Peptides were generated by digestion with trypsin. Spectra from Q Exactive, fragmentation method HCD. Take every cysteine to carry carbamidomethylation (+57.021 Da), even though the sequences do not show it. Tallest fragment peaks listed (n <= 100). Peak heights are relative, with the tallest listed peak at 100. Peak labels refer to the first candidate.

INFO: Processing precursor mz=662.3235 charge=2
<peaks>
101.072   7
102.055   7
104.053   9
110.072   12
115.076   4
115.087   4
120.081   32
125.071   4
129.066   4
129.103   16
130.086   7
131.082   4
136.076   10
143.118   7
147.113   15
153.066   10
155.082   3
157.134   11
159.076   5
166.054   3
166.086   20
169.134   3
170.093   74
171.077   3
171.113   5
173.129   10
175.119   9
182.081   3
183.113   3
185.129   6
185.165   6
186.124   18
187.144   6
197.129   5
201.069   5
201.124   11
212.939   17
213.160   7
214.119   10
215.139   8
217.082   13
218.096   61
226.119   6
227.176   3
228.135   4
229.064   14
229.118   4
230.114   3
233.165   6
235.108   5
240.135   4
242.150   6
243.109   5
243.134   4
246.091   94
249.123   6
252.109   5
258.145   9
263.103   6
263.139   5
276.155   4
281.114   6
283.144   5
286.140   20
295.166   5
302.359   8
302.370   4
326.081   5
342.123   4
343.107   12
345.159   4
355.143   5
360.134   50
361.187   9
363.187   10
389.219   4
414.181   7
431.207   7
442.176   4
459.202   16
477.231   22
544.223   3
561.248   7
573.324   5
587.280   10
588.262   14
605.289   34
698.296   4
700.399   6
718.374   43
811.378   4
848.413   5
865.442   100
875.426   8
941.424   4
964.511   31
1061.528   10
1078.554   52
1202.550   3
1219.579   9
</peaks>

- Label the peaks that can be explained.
  147.113 y_1; 276.155 y_2; 363.187 y_3; 477.231 y_4; 605.289 y_5; 718.374 y_6; 865.442 y_7; 964.511 y_8; 1078.554 y_9; 246.091 b_2; 360.134 b_3; 459.202 b_4; 129.103 y_1-H2O; 130.086 y_1-NH3; 258.145 y_2-H2O; 587.280 y_5-H2O; 848.413 y_7-NH3; 1061.528 y_9-NH3; 229.064 b_2-NH3; 342.123 b_3-H2O; 343.107 b_3-NH3; 442.176 b_4-NH3; 588.262 b_5-H2O; 218.096 a_2; 431.207 a_4; 186.124 internal NV-CO; 214.119 internal NV; 217.082 internal SQ[Deamidated]; 242.150 internal IQ; 243.109 internal QN; 345.159 internal MNV; 361.187 internal NVF; 389.219 internal FIQ; 101.072 immonium Q; 104.053 immonium M; 120.081 immonium F

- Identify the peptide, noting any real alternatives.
  NMNVFIQNSQ[Deamidated]K (firm, 99%)

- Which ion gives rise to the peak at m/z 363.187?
  At m/z 363.187 the ion is y_3, which denotes the last 3 residues (SQK), charge 1+.

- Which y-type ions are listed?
  y1, y2, y3, y4, y5, y6, y7, y8 and y9.